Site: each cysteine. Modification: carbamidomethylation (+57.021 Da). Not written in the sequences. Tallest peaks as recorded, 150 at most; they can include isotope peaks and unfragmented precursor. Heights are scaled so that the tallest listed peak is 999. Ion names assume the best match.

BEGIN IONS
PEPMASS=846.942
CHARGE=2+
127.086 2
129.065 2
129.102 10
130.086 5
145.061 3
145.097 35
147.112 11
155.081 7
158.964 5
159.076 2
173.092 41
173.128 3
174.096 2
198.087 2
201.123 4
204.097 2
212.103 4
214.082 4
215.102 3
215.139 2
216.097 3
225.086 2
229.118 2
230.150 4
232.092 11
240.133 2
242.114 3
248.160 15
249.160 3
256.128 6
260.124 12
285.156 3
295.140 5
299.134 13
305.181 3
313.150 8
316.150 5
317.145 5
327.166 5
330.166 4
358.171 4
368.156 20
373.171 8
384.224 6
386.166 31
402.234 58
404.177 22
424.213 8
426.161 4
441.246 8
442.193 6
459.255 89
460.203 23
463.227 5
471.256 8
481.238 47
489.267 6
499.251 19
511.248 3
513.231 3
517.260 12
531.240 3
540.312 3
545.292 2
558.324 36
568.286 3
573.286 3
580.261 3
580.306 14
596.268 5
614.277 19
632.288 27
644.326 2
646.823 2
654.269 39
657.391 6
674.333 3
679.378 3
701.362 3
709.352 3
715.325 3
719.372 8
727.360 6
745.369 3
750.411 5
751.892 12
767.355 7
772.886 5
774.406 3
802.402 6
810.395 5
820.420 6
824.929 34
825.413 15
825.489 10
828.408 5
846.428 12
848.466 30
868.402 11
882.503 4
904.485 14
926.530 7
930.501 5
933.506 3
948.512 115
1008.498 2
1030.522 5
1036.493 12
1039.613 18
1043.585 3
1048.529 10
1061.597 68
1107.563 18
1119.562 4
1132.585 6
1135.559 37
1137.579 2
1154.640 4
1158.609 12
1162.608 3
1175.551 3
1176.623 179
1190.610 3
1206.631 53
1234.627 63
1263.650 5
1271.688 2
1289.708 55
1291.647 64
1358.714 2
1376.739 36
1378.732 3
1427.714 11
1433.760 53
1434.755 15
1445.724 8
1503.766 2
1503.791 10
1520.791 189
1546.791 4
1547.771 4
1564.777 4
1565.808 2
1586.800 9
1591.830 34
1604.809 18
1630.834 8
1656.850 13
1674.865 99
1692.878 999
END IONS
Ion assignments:
- y1 +K, 147.112
- y2 +T, 248.160
- y3 +G, 305.181
- y4 +P, 402.234
- y5 +G, 459.255
- y6 +V, 558.324
- y7 +V, 657.391
- y9 +PA, 825.489
- y10 +T, 926.530
- y11 +I, 1039.613
- y12 +D[+21.9819], 1176.623
- y13 +I, 1289.708
- y14 +S, 1376.739
- y15 +G, 1433.760
- y16 +S, 1520.791
- y17 +A, 1591.830
- b2 +TA, 173.092
- b3 +S, 260.124
- b4 +G, 317.145
- b5 +S, 404.177
- b6 +I, 517.260
- b7 +D[+21.9819], 654.269
- b8 +I, 767.355
- b9 +T, 868.402
- b11 +PA, 1036.493
- b12 +V, 1135.559
- b13 +V, 1234.627
- b14 +G, 1291.647
- b16 +PG, 1445.724
- y1-H2O, 129.102
- y1-NH3, 130.086
- y2-H2O, 230.150
- y4-H2O, 384.224
- y5-H2O, 441.246
- y6-H2O, 540.312
- y12-H2O, 1158.609
- y12-NH3++, 580.306
- y13-H2O, 1271.688
- y16-NH3, 1503.766
- y16-H2O++, 751.892
- b2-H2O, 155.081
- b3-H2O, 242.114
- b4-H2O, 299.134
- b5-H2O, 386.166
- b6-H2O, 499.251
- b16-H2O, 1427.714
- a2, 145.097
- a6, 489.267
- a11, 1008.498
- a12, 1107.563
- a13, 1206.631
- a14, 1263.650
- parent, 1692.878
- int SG, 145.061
- int AS, 159.076
- int SI-CO, 173.128
- int ASG-H2O, 198.087
- int SI, 201.123
- int GPG, 212.103
- int SGS-H2O, 214.082
- int IT, 215.139
- int ASG, 216.097
- int SGS, 232.092
- int PGT, 256.128
- int GPGT, 313.150
- b2 isotope, 174.096
- y2 isotope, 249.160
- y15 isotope, 1434.755
Proposed peptide: TASGSIDITPAVVGPGTK and a sodium ion in place of a proton (+21.982 Da), position not fixed by the fragments (probable, 90%)
Protein match: Uncharacterized protein (NVIE_016740, A0A060HS03); Organism: Nitrososphaera viennensis

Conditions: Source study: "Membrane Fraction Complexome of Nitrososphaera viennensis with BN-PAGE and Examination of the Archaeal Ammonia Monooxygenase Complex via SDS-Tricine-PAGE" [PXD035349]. The analysed material came from Nitrososphaera viennensis EN76. Recorded for this sample: strain: EN76; material: membrane fraction; medium: freshwater medium with ammonium chloride and pyruvate; setting: continuous bioreactor culture; extract: n-dodecyl-beta-D-maltoside solubilised membrane proteins, gel bands. The digest was prepared with trypsin. Run on Q Exactive HF. The software merged each recognised isotope cluster into one peak at charge 1.